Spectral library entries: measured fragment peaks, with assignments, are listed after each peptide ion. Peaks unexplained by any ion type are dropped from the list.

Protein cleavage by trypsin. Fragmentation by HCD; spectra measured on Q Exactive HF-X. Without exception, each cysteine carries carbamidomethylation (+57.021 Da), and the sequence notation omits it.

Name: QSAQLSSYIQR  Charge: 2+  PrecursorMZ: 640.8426
101.073 18 a1
136.078 9 immonium Y
175.121 30 y1
188.105 12 a2
198.090 18 b2-18
199.075 6 b2-17
200.106 21 int AQ
216.101 24 b2
269.128 12 b3-18
270.112 12 b3-17
286.155 7 y2-17
287.138 40 b3
303.181 13 y2
397.188 11 b4-18
398.172 38 b4-17
415.201 7 b4
416.267 10 y3
488.772 6 y8-18^2+
511.262 10 b5-17
579.334 12 y4
631.837 95 precursor-18^2+
666.365 29 y5
753.399 100 y6
866.484 56 y7
977.521 8 y8-17
994.544 24 y8
1065.582 32 y9
1152.616 10 y10
How sure: 99%

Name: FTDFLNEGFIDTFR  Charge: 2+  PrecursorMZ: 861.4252
120.083 59 immonium F
175.122 10 y1
221.132 25 a2
231.116 10 b2-18
233.168 7 int FL-28
235.111 11 int DF-28
244.097 5 int NE
249.127 20 b2
261.162 9 int FL
263.107 12 int DF
322.191 7 y2
346.144 28 b3-18
357.180 5 int LNE
364.155 70 b3
376.192 7 int DFL
423.241 33 y3
477.241 10 int TDFL
483.230 27 a4
493.216 4 b4-18
511.225 17 b4
538.270 27 y4
596.317 10 a5
624.311 7 b5
651.356 21 y5
721.331 5 b6-17
738.351 3 b6
798.427 14 y6
855.447 79 y7
867.401 4 b7
966.482 6 y8-18
984.492 37 y8
1081.514 8 y9-17
1098.536 100 y9
1194.594 4 y10-17
1211.622 44 y10
1358.690 14 y11
1473.718 18 y12
1530.694 3 b13-17
How sure: 99%

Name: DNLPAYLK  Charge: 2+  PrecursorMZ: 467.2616
129.104 37 y1-18
130.088 21 y1-17
136.078 30 immonium Y
147.115 42 y1
202.085 14 a2
212.069 16 b2-18
213.054 15 b2-17
230.080 100 b2
260.200 30 y2
332.165 29 int PAY
423.266 14 y3
494.304 18 y4
591.358 76 y5
657.293 36 b6-17
704.444 13 y6
How sure: 99%